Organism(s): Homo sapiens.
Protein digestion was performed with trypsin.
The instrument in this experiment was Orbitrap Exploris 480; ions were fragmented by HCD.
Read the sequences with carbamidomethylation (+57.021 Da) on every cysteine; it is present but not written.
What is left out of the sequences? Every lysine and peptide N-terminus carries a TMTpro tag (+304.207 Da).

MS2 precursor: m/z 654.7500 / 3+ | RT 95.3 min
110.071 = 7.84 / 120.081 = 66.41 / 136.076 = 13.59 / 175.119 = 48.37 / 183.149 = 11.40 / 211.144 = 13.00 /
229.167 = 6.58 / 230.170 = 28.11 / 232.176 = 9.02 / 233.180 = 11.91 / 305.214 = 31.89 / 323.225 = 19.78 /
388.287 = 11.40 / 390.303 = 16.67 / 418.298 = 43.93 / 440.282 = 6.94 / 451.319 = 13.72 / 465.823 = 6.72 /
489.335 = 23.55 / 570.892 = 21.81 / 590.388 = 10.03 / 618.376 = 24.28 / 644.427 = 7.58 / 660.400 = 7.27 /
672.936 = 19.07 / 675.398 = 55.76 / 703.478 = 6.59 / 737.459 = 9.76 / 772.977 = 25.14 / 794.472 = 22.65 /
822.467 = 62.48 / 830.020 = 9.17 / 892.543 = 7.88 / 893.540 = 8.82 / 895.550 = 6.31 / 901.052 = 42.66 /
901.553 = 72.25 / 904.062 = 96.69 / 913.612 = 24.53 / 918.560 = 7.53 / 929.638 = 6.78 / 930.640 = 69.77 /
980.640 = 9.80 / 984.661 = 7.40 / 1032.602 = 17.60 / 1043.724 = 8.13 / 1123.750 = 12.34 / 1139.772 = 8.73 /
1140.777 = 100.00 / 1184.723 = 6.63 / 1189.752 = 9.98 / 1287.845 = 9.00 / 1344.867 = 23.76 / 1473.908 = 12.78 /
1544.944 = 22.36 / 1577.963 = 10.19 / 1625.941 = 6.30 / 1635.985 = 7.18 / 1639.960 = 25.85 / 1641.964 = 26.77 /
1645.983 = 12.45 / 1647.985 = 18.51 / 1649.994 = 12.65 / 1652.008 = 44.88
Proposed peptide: LAEGFPLPLLKR
Reliability: confident, 99%
Mass error: -2.1 ppm | Intensity explained: 58% | Source protein: Lipopolysaccharide-binding protein (LBP, P18428) | Location: 444-455 | Organism: Homo sapiens | Observed mass: 1961.228 Da
Labelled peaks: {"120.081": "imm(F)", "175.119": "y(1)", "183.149": "internal-PL-28", "211.144": "internal-PL", "305.214": "cleaved tag", "390.303": "a(1)", "418.298": "b(1)", "465.823": "y(5)^2+", "489.335": "b(2)", "570.892": "y(7)^2+", "590.388": "a(3)", "618.376": "b(3)", "644.427": "y(8)^2+", "672.936": "y(9)^2+", "675.398": "b(4)", "703.478": "y(3)-17", "737.459": "y(10)^2+", "772.977": "y(11)^2+", "794.472": "a(5)", "822.467": "b(5)", "913.612": "y(5)-17", "930.640": "y(5)", "1032.602": "b(7)", "1043.724": "y(6)", "1123.750": "y(7)-17", "1140.777": "y(7)", "1287.845": "y(8)", "1344.867": "y(9)", "1473.908": "y(10)", "1544.944": "y(11)"}